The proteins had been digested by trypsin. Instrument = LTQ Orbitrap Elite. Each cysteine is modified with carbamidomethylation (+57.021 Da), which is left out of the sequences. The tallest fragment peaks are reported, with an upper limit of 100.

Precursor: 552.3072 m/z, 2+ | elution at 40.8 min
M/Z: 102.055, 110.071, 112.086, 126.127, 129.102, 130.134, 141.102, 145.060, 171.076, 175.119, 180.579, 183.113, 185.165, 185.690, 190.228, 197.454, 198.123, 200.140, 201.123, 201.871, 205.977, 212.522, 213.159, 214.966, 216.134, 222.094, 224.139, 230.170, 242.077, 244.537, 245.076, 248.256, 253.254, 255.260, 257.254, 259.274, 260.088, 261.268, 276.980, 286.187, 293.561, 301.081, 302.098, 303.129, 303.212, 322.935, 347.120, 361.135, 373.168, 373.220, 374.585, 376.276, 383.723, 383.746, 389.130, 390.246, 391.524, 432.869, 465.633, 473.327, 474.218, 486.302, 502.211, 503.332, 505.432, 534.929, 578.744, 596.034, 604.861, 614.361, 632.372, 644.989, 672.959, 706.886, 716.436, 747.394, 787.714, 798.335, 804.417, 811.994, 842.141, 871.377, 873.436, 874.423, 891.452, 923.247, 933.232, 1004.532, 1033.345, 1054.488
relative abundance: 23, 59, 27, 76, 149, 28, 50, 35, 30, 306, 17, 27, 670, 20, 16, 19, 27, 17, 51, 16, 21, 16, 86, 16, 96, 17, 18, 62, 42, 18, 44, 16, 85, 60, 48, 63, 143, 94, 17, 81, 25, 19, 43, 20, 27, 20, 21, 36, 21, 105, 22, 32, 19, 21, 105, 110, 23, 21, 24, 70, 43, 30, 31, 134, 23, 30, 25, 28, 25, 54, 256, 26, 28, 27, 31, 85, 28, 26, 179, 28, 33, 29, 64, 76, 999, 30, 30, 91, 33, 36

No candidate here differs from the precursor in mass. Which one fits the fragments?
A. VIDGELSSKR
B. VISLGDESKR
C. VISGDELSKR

Answer: C
Count of matched b and y ions: 6 for A, 7 for B and 10 for C.

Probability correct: 99%
Peak identities:
- imm. E, 102.055
- imm. R-NH3, 112.086
- int SG, 145.060
- y1, 175.119
- int IS-H2O, 183.113
- a2, 185.165
- int SK-H2O, 198.123
- int IS, 201.123
- b2, 213.159
- int SK, 216.134
- int SGD-H2O, 242.077
- int DE, 245.076
- int SGD, 260.088
- y2-NH3, 286.187
- int GDE, 302.098
- y2, 303.212
- int ISGD, 373.168
- y3-NH3, 373.220
- int SGDE, 389.130
- y3, 390.246
- y4-NH3, 486.302
- y4, 503.332
- y5-H2O, 614.361
- y5, 632.372
- y6, 747.394
- y7, 804.417
- y8-H2O, 873.436
- y8-NH3, 874.423
- y8, 891.452
- y9, 1004.532